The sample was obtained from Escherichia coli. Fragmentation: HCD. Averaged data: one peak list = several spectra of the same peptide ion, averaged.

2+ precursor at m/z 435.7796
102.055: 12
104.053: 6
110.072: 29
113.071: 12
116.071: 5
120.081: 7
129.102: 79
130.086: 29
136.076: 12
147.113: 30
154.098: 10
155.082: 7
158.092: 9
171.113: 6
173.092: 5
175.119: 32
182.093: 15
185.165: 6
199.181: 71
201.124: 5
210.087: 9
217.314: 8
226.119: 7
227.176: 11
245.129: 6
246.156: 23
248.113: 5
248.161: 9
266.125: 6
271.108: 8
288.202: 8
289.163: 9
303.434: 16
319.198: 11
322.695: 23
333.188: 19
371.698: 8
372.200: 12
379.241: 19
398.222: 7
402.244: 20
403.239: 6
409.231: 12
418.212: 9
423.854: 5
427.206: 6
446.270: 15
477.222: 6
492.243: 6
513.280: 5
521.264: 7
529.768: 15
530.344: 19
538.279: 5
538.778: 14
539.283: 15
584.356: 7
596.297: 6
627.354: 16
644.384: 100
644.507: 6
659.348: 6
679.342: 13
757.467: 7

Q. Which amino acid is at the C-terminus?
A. It is arginine (R).

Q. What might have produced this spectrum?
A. LINKLNR
Assignment confidence: confident, 99%

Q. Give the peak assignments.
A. y5 at 644.384; a2 at 199.181; y1 at 175.119; y5^2+ at 322.695; y3 at 402.244; y6^2+ at 379.241; y4 at 530.344; y5-NH3 at 627.354; b2 at 227.176; y1-NH3 at 158.092; y2 at 289.163; y6 at 757.467

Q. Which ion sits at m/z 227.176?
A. m/z 227.176 is labelled b2, which refers to the first 2 residues (LI), charge 1+.

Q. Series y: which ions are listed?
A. y1, y2, y3, y4, y5 and y6.